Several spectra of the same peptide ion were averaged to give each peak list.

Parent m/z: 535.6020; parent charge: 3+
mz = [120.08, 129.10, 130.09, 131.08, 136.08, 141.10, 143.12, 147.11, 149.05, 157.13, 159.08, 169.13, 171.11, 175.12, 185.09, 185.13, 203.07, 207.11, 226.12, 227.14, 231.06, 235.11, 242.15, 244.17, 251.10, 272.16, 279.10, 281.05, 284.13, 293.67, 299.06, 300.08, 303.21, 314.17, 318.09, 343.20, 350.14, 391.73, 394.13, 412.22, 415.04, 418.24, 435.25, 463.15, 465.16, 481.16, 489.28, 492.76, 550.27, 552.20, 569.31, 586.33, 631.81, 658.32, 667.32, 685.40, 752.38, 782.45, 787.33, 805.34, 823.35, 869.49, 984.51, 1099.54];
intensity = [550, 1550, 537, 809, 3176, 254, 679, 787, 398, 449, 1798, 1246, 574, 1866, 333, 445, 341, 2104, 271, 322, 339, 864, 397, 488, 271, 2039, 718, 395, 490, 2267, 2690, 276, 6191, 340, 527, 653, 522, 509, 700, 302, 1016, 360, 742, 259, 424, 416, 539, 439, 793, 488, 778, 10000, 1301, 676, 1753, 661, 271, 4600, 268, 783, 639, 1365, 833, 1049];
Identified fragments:
175.12 y1 +R
303.21 y2 +K
418.24 y3 +D
489.28 y4 +A
586.33 y5 +P
293.67 y5 2+
685.40 y6 +V
782.45 y7 +P
391.73 y7 2+
869.49 y8 +S
435.25 y8 2+
984.51 y9 +D
492.76 y9 2+
1099.54 y10 +D
550.27 y10 2+
631.81 y11 2+ +Y
667.32 y12 2+ +A
752.38 y14 2+ +GI
159.08 b2 +TG
272.16 b3 +I
343.20 b4 +A
823.35 b8
569.31 y5-NH3
658.32 y12-H2O 2+
805.34 b8-H2O
131.08 a2
244.17 a3
143.12 int GI-CO
157.13 int IA-CO
171.11 int GI
185.09 int SP
185.13 int IA
203.07 int DS
207.11 int AY-CO
231.06 int DD
235.11 int AY
242.15 int GIA
251.10 int YD-CO
279.10 int YD
284.13 int PAD
300.08 int DDS-H2O
318.09 int DDS
350.14 int AYD
394.13 int YDD
412.22 int PADK
465.16 int AYDD
481.16 int YDDS
136.08 immonium Y
Leading candidate: TGIAYDDSPVPADKR - secure, 99%
Modified residues: none
Molecular formula: C69H109N19O25
Matched intensity: 84%
Residues whose order the peaks leave open: none

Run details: The biological source of the sample is Escherichia coli. For these spectra the fragmentation method was HCD.